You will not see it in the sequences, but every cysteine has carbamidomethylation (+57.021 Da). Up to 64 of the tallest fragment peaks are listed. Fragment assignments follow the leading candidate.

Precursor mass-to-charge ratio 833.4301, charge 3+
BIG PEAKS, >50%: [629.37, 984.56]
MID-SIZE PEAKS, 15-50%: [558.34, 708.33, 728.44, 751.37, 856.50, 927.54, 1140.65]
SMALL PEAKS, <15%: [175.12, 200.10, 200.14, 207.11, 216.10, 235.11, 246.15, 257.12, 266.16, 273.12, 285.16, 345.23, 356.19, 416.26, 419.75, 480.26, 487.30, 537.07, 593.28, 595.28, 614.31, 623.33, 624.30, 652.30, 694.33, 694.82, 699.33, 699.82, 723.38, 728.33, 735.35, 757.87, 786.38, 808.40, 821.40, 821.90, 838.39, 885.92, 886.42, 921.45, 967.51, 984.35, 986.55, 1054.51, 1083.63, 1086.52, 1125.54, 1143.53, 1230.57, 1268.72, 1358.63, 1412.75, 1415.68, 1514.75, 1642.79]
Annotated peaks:
- y1, 175.12
- internal-AQ, 200.10
- internal-SF-CO, 207.11
- internal-SQ, 216.10
- internal-SF, 235.11
- y2, 246.15
- internal-GAQ, 257.12
- b2, 266.16
- internal-GSQ, 273.12
- internal-QGV, 285.16
- y3, 345.23
- internal-VGAQ, 356.19
- y4, 416.26
- b4, 480.26
- y5, 487.30
- y6, 558.34
- b5, 595.28
- y7, 629.37
- b6, 652.30
- b14-H2O²⁺, 699.33
- b14-NH3²⁺, 699.82
- b14²⁺, 708.33
- a7, 723.38
- y8, 728.44
- b7, 751.37
- b15²⁺, 757.87
- b16²⁺, 786.38
- b17²⁺, 821.90
- y9, 856.50
- b18²⁺, 885.92
- y10, 927.54
- y11, 984.56
- y12, 1083.63
- b10, 1086.52
- b11-H2O, 1125.54
- y13, 1140.65
- b11, 1143.53
- b12, 1230.57
- y14, 1268.72
- b13, 1358.63
- y16, 1412.75
- b17, 1642.79
Matches: {"HKDVDGVSFTGSQGVGAQVAAAAVAR": 0.99}
Modifications: none
Formula: C106H172N34O36
Theoretical neutral mass: 2497.2673 Da
Mass error: +0.4 ppm
Protein: Alpha-ketoglutaric semialdehyde dehydrogenase xylA (xylA, A0A0H3C801)
Species: Caulobacter vibrioides

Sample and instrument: The sample comes from Caulobacter vibrioides. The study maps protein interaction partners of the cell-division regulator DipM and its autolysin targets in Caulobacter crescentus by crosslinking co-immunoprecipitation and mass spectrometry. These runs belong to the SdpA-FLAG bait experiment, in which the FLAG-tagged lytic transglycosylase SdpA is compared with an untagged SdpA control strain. Conditions of this sample: strain: NA1000 derivative; material: cells; extract: anti-FLAG co-immunoprecipitation after formaldehyde crosslinking. For digestion, trypsin was used. The measurements used Q Exactive Plus as the mass spectrometer and HCD for fragmentation.